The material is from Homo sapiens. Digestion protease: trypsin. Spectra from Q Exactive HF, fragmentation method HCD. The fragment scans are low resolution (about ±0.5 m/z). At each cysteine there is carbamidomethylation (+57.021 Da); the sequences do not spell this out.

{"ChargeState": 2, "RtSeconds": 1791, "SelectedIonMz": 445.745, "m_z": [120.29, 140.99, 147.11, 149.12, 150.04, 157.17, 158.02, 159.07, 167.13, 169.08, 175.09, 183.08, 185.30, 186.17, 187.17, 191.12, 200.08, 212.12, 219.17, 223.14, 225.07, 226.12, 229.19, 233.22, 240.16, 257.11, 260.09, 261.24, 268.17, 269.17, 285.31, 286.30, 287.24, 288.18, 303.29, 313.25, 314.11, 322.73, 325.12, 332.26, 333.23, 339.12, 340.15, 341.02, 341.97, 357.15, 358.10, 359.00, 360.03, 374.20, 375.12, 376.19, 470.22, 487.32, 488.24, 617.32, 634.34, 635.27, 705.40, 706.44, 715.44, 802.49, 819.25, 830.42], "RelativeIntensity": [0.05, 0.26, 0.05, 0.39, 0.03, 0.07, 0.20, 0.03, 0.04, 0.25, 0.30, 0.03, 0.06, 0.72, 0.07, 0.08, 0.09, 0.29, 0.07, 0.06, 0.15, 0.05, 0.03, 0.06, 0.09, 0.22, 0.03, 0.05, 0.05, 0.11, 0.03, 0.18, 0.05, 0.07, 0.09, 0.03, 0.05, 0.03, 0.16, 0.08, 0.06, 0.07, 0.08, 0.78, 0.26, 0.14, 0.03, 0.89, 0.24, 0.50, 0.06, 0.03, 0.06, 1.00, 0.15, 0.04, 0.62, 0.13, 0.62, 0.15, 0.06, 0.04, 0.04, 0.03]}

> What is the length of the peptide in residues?
It has 8 residues.

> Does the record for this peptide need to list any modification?
Nope.

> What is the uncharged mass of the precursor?
From (m/z − 1.00728) × 2 we get 889.475 Da.

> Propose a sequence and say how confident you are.
ANAFLAQR 99%

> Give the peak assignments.
  157.17 y1-18
  158.02 a2 or y1-17
  169.08 b2-17
  175.09 y1
  186.17 b2
  229.19 a3
  240.16 b3-17
  257.11 b3
  303.29 y2
  357.15 y3-17
  358.10 y3-17+i
  374.20 y3
  375.12 y3+i
  470.22 y4-17
  487.32 y4
  488.24 y4+i
  617.32 y5-17
  634.34 y5
  635.27 y5+i
  705.40 y6
  706.44 y6+i
  802.49 y7-17

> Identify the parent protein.
UDP-glucose 6-dehydrogenase (UGDH, O60701), residues 223 to 230.

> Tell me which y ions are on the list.
y1, y2, y3, y4, y5 and y6.

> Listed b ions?
b2 and b3.

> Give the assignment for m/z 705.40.
The peak at m/z 705.40 is assigned to y6, which represents the last 6 residues (AFLAQR), charge 1+.